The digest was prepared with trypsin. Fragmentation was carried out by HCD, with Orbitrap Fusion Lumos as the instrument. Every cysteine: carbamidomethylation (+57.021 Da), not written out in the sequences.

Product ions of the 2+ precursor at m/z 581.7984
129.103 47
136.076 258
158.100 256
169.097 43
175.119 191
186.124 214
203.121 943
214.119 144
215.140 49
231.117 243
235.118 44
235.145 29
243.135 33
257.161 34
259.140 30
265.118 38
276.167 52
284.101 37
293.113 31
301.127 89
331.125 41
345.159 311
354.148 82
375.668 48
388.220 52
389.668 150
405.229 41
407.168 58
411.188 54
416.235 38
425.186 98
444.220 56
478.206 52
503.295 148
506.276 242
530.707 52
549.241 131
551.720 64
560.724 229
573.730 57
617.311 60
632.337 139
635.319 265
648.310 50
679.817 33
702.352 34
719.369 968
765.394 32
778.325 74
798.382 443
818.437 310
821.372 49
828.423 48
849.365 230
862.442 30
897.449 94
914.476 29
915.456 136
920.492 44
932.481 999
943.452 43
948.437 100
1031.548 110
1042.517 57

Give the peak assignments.
mz,ion
175.119,y1 +R
276.167,y2 +T
503.295,y4 +NI
632.337,y5 +E
719.369,y6 +S
818.437,y7 +V
932.481,y8 +N
1031.548,y9 +V
231.117,b2 +MV
345.159,b3 +N
259.140,y2-NH3
914.476,y8-H2O
915.456,y8-NH3
203.121,a2
186.124,int VN-CO
214.119,int VN
215.140,int IT
331.125,int SEN

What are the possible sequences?
MVNVSENITR - almost certain
Apparently also in the isolation window: YHPHGDAAVYETMVR [z=3] - b2 301.127, y3 405.229, y4 506.276, y5 635.319, b7 778.325, y6 798.382, b8 849.365, y7 897.449, b9 948.437